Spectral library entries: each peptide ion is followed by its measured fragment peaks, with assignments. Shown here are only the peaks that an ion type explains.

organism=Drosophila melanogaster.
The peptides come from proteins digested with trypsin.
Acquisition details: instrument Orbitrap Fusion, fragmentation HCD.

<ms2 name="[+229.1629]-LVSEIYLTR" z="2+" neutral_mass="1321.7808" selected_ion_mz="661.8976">
<mz_values>230.1695 658.3964 175.1186 771.4803 136.0755 934.5441 343.2538 980.5400 315.2585 665.3968 881.4724 259.1397 442.3222 158.0922 630.4017 743.4854 330.1655 640.3874 316.1498 552.3132 652.8919 276.1660 215.1389 529.3542 372.2235 277.1541 249.1592 298.1394 794.4407 112.0867 906.5469 962.5282 217.0816 187.1440 1047.6254 414.3296 243.1338 493.2301 378.2019 511.3422 389.2531 429.2333</mz_values>
<intensity_values>100 79 70 68 58 47 43 42 28 27 23 23 19 14 12 11 11 10 10 9 9 9 9 9 9 8 8 8 8 7 7 7 7 6 6 6 4 4 4 4 4 4</intensity_values>
<label>"cleaved tag" "b4" "y1" "b5" "imm. Y" "b6" "b1" "y8" "a1" "y5" "y7" "y2-NH3" "b2" "y1-NH3" "a4" "a5" "int. SEI" "b4-H2O" "int. VSE" "y4" "p-H2O^2" "y2" "int. LT" "b3" "y3-NH3" "int. IY" "int. IY-CO" "int. VSE-H2O" "y6" "imm. R-NH3" "a6" "y8-H2O" "int. SE" "int. LT-CO" "b7" "a2" "int. EI" "int. SEIY" "int. YLT" "b3-H2O" "y3" "int. VSEI"</label>
</ms2>
Probability: 0.99

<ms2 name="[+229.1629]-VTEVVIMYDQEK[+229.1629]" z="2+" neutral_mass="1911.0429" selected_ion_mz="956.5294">
<mz_values>230.1697 757.4664 559.3288 658.3968 376.2751 870.5499 329.2382 633.3774 1042.5084 301.2425 1155.5959 911.4679 1001.5906 430.2867 505.3184 1254.6606 748.4043 616.3518 630.4026 1583.8075 1279.6771 531.3337 1353.7257 136.0756 541.3182 1482.7711 429.2344 229.1181</mz_values>
<intensity_values>100 58 51 46 35 32 30 26 23 22 16 16 13 13 12 12 12 12 11 10 9 9 8 6 6 5 5 4</intensity_values>
<label>"cleaved tag" "b5" "b3" "b4" "y1" "b6" "b1" "y3" "y6" "a1" "y7" "y5" "b7" "b2" "y2" "y8" "y4" "y3-NH3" "a4" "y11" "b9" "a3" "y9" "imm. Y" "b3-H2O" "y10" "int. TEVV" "int. EV"</label>
</ms2>
Probability: 0.99